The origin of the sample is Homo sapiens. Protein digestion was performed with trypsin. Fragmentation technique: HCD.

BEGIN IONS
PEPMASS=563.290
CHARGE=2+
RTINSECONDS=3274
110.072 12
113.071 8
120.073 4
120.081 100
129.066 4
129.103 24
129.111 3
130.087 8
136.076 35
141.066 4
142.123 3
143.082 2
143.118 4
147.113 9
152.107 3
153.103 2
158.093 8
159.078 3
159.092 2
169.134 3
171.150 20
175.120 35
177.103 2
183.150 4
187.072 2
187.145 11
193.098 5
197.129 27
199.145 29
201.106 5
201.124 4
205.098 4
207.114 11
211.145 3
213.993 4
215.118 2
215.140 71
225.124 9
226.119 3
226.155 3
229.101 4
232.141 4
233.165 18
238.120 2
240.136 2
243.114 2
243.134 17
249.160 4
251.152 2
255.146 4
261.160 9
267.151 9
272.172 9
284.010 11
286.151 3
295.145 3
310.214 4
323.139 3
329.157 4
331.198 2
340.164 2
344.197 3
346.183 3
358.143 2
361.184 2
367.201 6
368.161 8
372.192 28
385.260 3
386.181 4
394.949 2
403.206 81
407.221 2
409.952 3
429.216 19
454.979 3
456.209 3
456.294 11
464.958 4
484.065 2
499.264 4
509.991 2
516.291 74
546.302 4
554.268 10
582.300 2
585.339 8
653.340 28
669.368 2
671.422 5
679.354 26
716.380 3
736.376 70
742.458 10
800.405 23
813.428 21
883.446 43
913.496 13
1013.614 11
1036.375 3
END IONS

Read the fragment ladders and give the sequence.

A precursor at m/z 563.290 with charge 2+ means a neutral mass of 1124.565 Da.

y series, read from the C-terminus, beginning at water plus a proton (19.018):
y1 175.120: +156.102 = R
y2 232.141: +57.021 = G
y3 346.183: +114.042 = N
y4 403.206: +57.023 = G
y5 516.291: +113.085 = L/I
y6 679.354: +163.063 = Y
y7 736.376: +57.022 = G
y8 883.446: +147.070 = F
From the final y ion to the whole peptide (MH+): 242.13 = possibly E + L/I, or K + N

These steps get as far as [gap 242.13]FGYLGNGR, leaving the gaps open. L is written for L/I.

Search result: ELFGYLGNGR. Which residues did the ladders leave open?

242.13 = EL (calculated 242.127)
Its calculated mass is 1124.561 Da, and the precursor gives 1124.565.

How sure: near certain
Matched peaks:
  175.12 y1
  232.14 y2
  346.18 y3
  403.21 y4
  516.29 y5
  679.35 y6
  736.38 y7
  883.45 y8
  243.13 b2
  158.09 y1-NH3
  329.16 y3-NH3
  386.18 y4-NH3
  499.26 y5-NH3
  225.12 b2-H2O
  372.19 b3-H2O
  429.22 b4-H2O
  215.14 a2
  177.10 int FG-CO
  205.10 int FG
  233.17 int LF-CO
  261.16 int LF
  368.16 int FGY
  120.08 immonium F
  136.08 immonium Y